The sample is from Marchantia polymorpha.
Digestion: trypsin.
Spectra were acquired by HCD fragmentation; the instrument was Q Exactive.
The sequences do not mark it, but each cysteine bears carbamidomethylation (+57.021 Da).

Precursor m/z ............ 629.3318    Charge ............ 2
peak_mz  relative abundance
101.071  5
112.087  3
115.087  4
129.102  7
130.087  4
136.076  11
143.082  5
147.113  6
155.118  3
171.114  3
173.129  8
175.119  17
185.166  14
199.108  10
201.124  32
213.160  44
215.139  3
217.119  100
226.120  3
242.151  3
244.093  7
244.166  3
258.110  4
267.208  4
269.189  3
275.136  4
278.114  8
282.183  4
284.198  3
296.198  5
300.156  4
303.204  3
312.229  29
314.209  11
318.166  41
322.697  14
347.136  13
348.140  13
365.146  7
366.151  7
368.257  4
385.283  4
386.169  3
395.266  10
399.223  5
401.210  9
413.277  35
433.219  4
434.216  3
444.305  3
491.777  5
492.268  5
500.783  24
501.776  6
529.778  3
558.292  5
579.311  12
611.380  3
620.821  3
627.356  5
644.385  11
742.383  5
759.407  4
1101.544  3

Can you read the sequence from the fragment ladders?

Since the precursor at m/z 629.3318 has charge 2+, its neutral mass is 1256.649 Da.

From the C-terminus, the y series, with water plus one proton (19.018) as its origin:
y1 175.119: +156.101 = R
y3 444.305: +269.186 = a gap consistent with L/I + R
y5 644.385: +200.080 = a gap consistent with A + E
y6 759.407: +115.022 = D
Subtracting the last y ion from MH+: 498.25 = a gap that this step does not resolve

We read the b series from the N-terminus, starting from a proton (1.007):
b2 143.082: +142.075 = a gap consistent with A + A
b3 258.110: +115.028 = D
b4 386.169: +128.059 = Q

From b 386.169, y 759.407 and the neutral mass: 113.09 = L/I

The steps fix [142.075]DQLD[200.080][269.186]R, where a mass stands for residues that they leave open. L is written for L/I.

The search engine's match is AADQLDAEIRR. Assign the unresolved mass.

- AA: calculated 142.074, observed 142.075
- AE: calculated 200.080, observed 200.080
- IR: calculated 269.185, observed 269.186
The peptide's calculated mass is 1256.647 Da.

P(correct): 99%
What each peak is: 500.78 -> y8(2+), 175.12 -> y1, 322.70 -> y5(2+), 644.39 -> y5, 143.08 -> b2, 558.29 -> y9(2+), 627.36 -> y5-NH3, 492.27 -> y8-NH3(2+), 742.38 -> y6-NH3, 101.07 -> immonium Q, 491.78 -> y8-H2O(2+), 258.11 -> b3, 759.41 -> y6, 115.09 -> a2, 620.82 -> p-NH3(2+), 112.09 -> immonium R-NH3, 444.31 -> y3, 386.17 -> b4